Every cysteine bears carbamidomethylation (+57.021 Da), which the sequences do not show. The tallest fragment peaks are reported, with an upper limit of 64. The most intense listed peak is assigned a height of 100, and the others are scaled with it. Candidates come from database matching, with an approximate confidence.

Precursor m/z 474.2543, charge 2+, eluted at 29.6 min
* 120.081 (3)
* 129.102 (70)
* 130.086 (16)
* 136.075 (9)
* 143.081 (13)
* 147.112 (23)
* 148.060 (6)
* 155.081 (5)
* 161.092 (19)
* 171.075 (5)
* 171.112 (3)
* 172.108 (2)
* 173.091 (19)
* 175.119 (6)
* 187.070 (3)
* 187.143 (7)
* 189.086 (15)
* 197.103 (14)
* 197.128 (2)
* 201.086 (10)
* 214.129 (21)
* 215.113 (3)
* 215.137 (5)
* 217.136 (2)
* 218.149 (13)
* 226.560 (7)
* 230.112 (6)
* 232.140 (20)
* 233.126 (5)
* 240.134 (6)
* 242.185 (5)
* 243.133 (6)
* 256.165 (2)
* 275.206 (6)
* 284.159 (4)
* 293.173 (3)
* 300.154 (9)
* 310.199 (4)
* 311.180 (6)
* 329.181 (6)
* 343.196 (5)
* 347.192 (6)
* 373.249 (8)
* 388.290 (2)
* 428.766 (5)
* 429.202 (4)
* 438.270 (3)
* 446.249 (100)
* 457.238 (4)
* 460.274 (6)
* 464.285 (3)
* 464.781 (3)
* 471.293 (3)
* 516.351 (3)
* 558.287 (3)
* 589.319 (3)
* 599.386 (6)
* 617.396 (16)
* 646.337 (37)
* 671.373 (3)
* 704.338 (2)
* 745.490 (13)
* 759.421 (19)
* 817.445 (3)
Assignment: STIGEIEAK
P(correct): 0.99
Molecular formula: C40H70N10O16
Backbone bonds with an ion: 7 of 8
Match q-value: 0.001
Observed mass: 946.494 Da
Assigned peaks: 129.102 (y1-H2O), 130.086 (y1-NH3), 147.112 (y1), 161.092 (a2), 171.075 (b2-H2O), 189.086 (b2), 218.149 (y2), 284.159 (b3-H2O), 300.154 (internal IGE), 329.181 (y3-H2O), 347.192 (y3), 460.274 (y4), 589.319 (y5), 646.337 (y6), 759.421 (y7)

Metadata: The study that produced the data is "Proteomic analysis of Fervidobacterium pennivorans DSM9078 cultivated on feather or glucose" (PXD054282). Material from Fervidobacterium pennivorans DSM 9078 was analysed. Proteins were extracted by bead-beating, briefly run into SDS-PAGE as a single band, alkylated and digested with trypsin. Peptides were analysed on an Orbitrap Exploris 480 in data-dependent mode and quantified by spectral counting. Sample details: strain: DSM 9078; genome: CP003260. Protease used: trypsin. The spectra were recorded on Orbitrap Exploris 480.